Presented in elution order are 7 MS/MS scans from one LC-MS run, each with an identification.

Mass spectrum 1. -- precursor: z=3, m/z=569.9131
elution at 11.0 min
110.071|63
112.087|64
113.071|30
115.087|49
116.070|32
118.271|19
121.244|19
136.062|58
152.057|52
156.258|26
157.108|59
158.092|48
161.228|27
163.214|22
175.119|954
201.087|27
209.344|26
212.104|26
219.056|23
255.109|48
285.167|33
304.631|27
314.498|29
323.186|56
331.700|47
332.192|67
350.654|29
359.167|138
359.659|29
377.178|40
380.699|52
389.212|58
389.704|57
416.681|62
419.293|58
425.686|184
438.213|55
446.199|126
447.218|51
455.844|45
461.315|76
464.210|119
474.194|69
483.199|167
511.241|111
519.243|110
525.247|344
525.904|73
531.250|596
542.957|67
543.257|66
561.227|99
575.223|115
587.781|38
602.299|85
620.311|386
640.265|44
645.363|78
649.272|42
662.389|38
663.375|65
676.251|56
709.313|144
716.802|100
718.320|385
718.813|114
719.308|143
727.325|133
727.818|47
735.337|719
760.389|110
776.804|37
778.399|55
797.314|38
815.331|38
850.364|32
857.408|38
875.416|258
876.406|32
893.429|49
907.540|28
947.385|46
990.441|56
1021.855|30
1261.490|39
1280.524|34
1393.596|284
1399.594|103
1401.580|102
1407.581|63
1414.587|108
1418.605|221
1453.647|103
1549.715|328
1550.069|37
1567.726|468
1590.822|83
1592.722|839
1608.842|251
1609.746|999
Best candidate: (tmtpro)-RS(ph)DDDDRSSDR (0.95)
Formula: C55[13C]7H104N21[15N]2O31P
Explained intensity: 34%
Backbone bonds with an ion: 8 of 10
Precursor neutral mass: 1706.717 Da
Fragment annotation:
y1 175.119
y3 377.178
y4 464.210
y5 620.311
y6 735.337
y7 850.364
y7^2+ 425.686
y8^2+ 483.199
b1 461.315
y1-18 157.108
y1-17 158.092
y3-18 359.167
y4-18 446.199
y5-18 602.299
y6-17^2+ 359.659
y7-18^2+ 416.681
y8-18 947.385
y8-18^2+ 474.194
y10-98^2+ 575.223
b3-98 645.363
b3-98^2+ 323.186
b4-98 760.389
b4-98^2+ 380.699
b5-98 875.416
b5-98^2+ 438.213
b6-98 990.441
imm. R-17 112.087

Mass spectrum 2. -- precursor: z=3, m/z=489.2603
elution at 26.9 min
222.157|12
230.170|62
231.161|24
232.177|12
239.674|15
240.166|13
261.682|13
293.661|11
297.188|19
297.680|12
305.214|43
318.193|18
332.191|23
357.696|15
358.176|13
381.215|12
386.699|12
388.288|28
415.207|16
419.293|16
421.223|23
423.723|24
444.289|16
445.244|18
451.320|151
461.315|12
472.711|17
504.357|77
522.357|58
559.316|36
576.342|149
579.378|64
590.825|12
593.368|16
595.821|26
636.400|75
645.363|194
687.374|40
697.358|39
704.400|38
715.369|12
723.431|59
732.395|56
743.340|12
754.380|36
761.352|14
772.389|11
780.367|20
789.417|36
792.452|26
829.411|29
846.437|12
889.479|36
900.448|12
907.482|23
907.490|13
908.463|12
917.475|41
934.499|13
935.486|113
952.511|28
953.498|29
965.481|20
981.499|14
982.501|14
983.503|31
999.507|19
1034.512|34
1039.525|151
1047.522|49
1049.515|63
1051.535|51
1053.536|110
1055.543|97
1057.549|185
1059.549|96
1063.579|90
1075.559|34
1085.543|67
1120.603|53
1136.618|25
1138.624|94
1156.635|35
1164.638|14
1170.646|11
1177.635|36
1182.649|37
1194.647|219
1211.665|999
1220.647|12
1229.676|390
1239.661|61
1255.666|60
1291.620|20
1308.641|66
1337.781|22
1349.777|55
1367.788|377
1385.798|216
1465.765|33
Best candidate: (tmtpro)-RDS(ph)SGGAK(tmtpro) (0.95)
Formula: C45[13C]14H103N14[15N]4O22P
Explained intensity: 19%
Backbone bonds with an ion: 7 of 7
Precursor neutral mass: 1464.759 Da
Fragment annotation:
y1 451.320
y2 522.357
y2^2+ 261.682
y3 579.378
y4 636.400
y5 723.431
b1 461.315
b1^2+ 231.161
b2 576.342
b3 743.340
b6^2+ 472.711
y6-98 792.452
y7-98 907.482
b2-17 559.316
b3-98 645.363
b4-98 732.395
b5-98 789.417
b6-98 846.437
b6-98^2+ 423.723
b7-98 917.475
precursor 1465.765
tag ion 305.214

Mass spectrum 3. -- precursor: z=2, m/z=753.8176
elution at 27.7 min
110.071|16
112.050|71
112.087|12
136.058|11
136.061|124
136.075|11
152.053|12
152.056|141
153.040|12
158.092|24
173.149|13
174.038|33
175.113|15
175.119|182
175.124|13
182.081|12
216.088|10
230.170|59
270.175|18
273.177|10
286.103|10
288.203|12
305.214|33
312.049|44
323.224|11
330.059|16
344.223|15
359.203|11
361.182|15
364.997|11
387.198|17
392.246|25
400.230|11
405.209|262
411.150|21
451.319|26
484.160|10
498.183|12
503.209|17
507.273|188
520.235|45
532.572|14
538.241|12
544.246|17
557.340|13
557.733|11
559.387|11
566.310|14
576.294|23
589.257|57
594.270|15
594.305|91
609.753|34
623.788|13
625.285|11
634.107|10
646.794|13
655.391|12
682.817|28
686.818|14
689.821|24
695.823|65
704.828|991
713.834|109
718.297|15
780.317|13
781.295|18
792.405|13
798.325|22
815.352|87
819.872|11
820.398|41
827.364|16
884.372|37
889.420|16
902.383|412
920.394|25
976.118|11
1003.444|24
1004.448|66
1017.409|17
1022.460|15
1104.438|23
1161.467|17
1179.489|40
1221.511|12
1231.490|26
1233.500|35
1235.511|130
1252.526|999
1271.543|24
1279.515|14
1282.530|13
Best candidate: (tmtpro)-SDSPES(ph)DTER (0.99)
Formula: C50[13C]7H93N14[15N]2O29P
Explained intensity: 49%
Backbone bonds with an ion: 7 of 9
Precursor neutral mass: 1505.621 Da
Fragment annotation:
y1 175.119
y3 405.209
y4 520.235
b1 392.246
b2 507.273
b3 594.305
b5 820.398
y1-17 158.092
y3-18 387.198
y4-17 503.209
y5-98 589.257
y6-98 718.297
y7-98 815.352
y8-98 902.383
y9-98 1017.409
b3-18 576.294
b6-98 889.420
b7-98 1004.448
a3 566.310
a5 792.405
precursor-98^2+ 704.828
imm. R-17 112.087
tag ion 305.214

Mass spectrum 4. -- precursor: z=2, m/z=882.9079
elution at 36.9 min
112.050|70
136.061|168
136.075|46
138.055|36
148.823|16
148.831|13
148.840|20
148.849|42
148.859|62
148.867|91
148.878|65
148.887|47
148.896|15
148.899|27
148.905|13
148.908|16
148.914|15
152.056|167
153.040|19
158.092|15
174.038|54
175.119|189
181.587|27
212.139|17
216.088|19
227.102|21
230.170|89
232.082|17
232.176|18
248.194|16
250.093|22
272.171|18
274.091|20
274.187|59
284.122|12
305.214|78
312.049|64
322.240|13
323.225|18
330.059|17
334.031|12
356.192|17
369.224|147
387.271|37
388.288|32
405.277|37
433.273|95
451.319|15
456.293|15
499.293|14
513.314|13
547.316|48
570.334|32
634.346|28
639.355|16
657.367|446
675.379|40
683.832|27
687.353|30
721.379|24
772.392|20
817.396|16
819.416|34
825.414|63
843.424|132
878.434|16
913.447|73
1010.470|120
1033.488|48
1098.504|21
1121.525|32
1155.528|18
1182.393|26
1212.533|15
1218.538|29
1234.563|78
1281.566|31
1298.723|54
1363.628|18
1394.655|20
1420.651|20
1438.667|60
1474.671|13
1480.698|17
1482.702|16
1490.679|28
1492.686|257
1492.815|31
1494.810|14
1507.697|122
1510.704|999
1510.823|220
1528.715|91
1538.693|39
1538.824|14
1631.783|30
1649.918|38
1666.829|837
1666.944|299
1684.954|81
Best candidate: (tmtpro)-QNSSSSDSGGS(ph)IVR (0.98)
Formula: C60[13C]7H115N20[15N]2O31P
Explained intensity: 20%
Backbone bonds with an ion: 8 of 13
Precursor neutral mass: 1763.801 Da
Fragment annotation:
y1 175.119
y2 274.187
y3 387.271
b1 433.273
b2 547.316
b3 634.346
b4 721.379
b7 1010.470
y1-17 158.092
y4-98 456.293
y5-98 513.314
y6-98 570.334
y7-98 657.367
y8-98 772.392
y11-98 1033.488
y13-98 1234.563
a1 405.277
tag ion 305.214

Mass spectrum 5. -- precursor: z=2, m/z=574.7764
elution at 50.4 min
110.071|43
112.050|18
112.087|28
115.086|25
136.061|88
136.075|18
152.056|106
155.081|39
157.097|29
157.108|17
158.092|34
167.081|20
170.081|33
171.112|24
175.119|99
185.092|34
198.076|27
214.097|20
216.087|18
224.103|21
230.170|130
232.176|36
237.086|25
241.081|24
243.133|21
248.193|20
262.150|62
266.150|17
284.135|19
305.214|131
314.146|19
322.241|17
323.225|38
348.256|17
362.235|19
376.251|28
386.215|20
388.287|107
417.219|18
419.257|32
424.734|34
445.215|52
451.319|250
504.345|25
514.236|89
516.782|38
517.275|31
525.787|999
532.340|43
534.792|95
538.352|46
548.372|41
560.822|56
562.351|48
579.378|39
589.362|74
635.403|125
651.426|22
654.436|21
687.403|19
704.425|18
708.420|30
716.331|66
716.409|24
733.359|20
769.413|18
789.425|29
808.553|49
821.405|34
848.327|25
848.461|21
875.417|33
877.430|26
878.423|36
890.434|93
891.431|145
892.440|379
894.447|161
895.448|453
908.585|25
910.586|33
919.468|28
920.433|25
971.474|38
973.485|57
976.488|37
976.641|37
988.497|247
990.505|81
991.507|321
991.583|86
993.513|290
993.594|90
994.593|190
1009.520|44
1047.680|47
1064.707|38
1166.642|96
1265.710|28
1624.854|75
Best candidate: (tmtpro)-GGLGMS(ph)SR (0.98)
Formula: C37[13C]7H79N12[15N]2O17PS
Explained intensity: 22%
Backbone bonds with an ion: 6 of 7
Precursor neutral mass: 1147.538 Da
Fragment annotation:
y1 175.119
y2 262.150
b1 362.235
b2 419.257
b3 532.340
b4 589.362
y1-18 157.108
y1-17 158.092
b6-98 789.425
a3 504.345
precursor-98^2+ 525.787
imm. R-17 112.087
tag ion 305.214

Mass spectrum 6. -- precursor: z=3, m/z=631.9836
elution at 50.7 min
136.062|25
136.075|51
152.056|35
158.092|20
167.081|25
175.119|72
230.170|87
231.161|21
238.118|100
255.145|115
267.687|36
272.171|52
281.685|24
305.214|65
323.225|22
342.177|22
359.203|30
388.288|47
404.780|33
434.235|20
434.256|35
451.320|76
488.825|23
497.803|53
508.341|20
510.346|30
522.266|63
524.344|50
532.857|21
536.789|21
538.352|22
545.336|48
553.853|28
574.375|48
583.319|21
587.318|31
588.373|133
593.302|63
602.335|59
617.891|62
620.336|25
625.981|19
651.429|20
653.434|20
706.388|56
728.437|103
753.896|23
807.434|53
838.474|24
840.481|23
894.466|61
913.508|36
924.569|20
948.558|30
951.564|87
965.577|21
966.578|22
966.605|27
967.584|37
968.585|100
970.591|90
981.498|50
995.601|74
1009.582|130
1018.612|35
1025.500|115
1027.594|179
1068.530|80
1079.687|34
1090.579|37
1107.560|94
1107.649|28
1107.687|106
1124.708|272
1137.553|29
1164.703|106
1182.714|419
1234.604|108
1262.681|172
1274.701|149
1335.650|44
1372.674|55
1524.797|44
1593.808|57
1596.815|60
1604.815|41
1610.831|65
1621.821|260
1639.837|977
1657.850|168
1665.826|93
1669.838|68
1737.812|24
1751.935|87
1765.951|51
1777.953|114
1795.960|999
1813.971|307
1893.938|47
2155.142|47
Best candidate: (tmtpro)-RTPS(ph)SSSTLAYSPR (0.95)
Formula: C71[13C]7H130N21[15N]2O29P
Explained intensity: 19%
Backbone bonds with an ion: 12 of 13
Precursor neutral mass: 1892.929 Da
Fragment annotation:
y1 175.119
y2 272.171
y3 359.203
y4 522.266
y5 593.302
y6 706.388
y7 807.434
y8 894.466
y9 981.498
y10 1068.530
b1^2+ 231.161
b2^2+ 281.685
b10 1372.674
y1-17 158.092
y2-17 255.145
y3-17 342.177
y11-98 1137.553
y12-98 1234.604
y13-98 1335.650
b2-17 545.336
b4-98 728.437
b8-98 1090.579
b9-98^2+ 602.335
b10-98 1274.701
b12-98 1524.797
precursor-18^3+ 625.981
precursor 1893.938
imm. Y 136.075
tag ion 305.214

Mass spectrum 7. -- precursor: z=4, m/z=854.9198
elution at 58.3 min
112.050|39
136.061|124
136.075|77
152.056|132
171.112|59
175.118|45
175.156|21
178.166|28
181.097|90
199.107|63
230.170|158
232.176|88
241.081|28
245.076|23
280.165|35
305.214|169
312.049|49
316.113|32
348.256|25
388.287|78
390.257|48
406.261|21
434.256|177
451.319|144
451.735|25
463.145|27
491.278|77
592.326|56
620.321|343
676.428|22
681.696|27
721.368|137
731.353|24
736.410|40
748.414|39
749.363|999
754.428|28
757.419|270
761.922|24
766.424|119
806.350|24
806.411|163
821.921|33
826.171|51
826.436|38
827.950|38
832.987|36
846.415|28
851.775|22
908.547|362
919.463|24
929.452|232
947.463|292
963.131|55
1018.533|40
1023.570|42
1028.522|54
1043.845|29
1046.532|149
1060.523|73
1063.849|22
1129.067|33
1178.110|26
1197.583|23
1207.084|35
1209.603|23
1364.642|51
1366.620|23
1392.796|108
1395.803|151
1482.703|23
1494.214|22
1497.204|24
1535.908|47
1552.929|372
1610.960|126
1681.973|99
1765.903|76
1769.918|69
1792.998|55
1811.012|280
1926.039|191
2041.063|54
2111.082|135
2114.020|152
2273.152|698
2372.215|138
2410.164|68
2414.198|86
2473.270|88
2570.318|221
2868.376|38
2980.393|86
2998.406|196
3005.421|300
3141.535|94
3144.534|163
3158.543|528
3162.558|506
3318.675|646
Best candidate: (tmtpro)-EGEEPTVYS(ph)DDEEPK(tmtpro)DETARK(tmtpro) (0.99)
Formula: C124[13C]21H230N29[15N]6O56P
Explained intensity: 51%
Backbone bonds with an ion: 17 of 20
Precursor neutral mass: 3415.650 Da
Fragment annotation:
y1 451.319
y4^2+ 390.257
y5 908.547
y6 1023.570
y8 1552.929
y9 1681.973
y10 1811.012
y11 1926.039
y12 2041.063
b1 434.256
b2 491.278
b3 620.321
b4 749.363
b5 846.415
b6 947.463
b7 1046.532
b8 1209.603
y8-17 1535.908
y10-18 1792.998
y14-98 2273.152
y15-98 2372.215
y16-98 2473.270
y17-98 2570.318
b4-18 731.353
b6-18 929.452
b7-18 1028.522
b20-98 2868.376
a1 406.261
a3 592.326
a4 721.368
a6 919.463
a7 1018.533
PT-28 internal 171.112
PT-18 internal 181.097
PT internal 199.107
DE internal 245.076
GEE internal 316.113
imm. Y 136.075
tag ion 305.214

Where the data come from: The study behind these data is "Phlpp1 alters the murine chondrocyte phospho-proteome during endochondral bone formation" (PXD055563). The material is from Mus musculus. Recorded for this sample: material: chondrocytes; extract: phosphopeptide enriched (Fe-NTA); fraction: 07. The digest was prepared with trypsin. Instrument: Orbitrap Fusion Lumos.